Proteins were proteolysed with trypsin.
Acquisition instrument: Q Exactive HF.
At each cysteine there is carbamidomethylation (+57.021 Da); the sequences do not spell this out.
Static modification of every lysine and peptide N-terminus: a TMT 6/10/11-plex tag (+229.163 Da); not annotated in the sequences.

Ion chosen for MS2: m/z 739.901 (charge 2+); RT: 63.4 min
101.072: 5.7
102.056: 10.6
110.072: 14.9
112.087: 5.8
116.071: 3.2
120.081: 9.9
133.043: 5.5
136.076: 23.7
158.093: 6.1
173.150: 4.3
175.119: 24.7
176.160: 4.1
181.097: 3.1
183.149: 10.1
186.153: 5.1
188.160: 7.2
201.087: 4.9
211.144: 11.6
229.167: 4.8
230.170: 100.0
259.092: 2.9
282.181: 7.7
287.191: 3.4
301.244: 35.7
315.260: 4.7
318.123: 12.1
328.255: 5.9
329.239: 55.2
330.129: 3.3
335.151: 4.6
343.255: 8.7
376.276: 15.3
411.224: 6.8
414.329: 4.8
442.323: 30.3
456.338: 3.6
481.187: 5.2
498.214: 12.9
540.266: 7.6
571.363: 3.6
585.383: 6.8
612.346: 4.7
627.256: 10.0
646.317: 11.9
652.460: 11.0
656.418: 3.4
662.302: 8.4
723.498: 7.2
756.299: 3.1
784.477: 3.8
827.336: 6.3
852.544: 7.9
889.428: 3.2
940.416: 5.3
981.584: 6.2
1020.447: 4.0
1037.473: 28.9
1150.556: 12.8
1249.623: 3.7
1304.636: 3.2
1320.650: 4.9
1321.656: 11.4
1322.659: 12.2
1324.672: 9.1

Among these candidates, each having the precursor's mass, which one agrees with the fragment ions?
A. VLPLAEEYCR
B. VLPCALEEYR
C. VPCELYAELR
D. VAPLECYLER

VLPLAEEYCR, listed as A.

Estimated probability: 99%
Peak identities:
  102.056 imm(E)
  112.087 imm(R-NH3)
  133.043 imm(C(cam))
  136.076 imm(Y)
  158.093 y1-NH3
  175.119 y1
  183.149 int LP-CO
  201.087 int AE
  211.144 int LP
  230.170 cleaved tag
  259.092 int EE
  282.181 int PLA
  301.244 a1
  318.123 y2-NH3
  329.239 b1
  330.129 int AEE
  335.151 y2
  411.224 int PLAE
  414.329 a2
  442.323 b2
  481.187 y3-NH3
  498.214 y3
  540.266 int PLAEE
  627.256 y4
  652.460 b4
  723.498 b5
  756.299 y5
  827.336 y6
  852.544 b6
  940.416 y7
  981.584 b7
  1020.447 y8-NH3
  1037.473 y8
  1150.556 y9